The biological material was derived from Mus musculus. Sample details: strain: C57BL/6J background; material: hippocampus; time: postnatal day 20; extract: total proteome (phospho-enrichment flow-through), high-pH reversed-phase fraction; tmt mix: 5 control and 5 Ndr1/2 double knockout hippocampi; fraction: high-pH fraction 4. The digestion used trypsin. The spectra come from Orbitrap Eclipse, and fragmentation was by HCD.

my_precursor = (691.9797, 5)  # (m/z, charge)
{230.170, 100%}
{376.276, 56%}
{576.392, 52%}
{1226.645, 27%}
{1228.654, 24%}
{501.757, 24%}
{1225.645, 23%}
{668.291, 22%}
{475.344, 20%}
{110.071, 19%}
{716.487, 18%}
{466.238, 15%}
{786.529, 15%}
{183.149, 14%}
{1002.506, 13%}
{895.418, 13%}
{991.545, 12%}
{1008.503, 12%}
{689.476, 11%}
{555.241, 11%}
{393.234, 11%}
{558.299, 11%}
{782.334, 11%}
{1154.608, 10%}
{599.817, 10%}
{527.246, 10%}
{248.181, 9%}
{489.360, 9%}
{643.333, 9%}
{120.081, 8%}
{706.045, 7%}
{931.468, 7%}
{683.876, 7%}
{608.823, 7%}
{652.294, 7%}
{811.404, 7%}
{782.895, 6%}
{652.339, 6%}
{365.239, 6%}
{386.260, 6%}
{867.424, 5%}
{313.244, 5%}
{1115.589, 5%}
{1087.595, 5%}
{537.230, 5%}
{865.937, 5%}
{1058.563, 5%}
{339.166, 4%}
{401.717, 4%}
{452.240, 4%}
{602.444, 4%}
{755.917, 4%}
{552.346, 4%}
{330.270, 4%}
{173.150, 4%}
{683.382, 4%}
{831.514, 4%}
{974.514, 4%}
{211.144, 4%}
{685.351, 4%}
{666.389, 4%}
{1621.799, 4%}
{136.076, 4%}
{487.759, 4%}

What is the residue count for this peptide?
The peptide is 26 residues long.

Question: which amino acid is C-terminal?
Lysine (K).

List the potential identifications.
  [+229.1629]-RSEAEEAITSFNGHK[+229.1629]PPGSSEPITVK[+229.1629] [99%]

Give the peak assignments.
110.071 imm H
120.081 imm F
183.149 internal PI-CO
211.144 internal PI
230.170 whole tag
339.166 internal PPGS
376.276 y1
401.717 b5²⁺
466.238 b6²⁺
475.344 y2
501.757 b7²⁺
552.346 internal GHK[+229.1629]
555.241 internal PPGSSE
558.299 b8²⁺
576.392 y3
599.817 b9-H2O²⁺
608.823 b9²⁺
643.333 b10-H2O²⁺
652.339 b10²⁺
666.389 internal NGHK[+229.1629]
689.476 y4
706.045 b15³⁺
782.895 b12²⁺
786.529 y5
811.404 b13²⁺
931.468 b6
974.514 a7
1002.506 b7
1058.563 b15²⁺
1087.595 a8
1115.589 b8
1621.799 b13
Apparently also in the isolation window: [+229.1629]-YC[+57.0215]DNLLK[+229.1629] (2+), giving y2 489.360, y3 602.444, b3 668.291, y4 716.487, b4 782.334, y5 831.514, b5 895.418, y6 991.545, b6 1008.503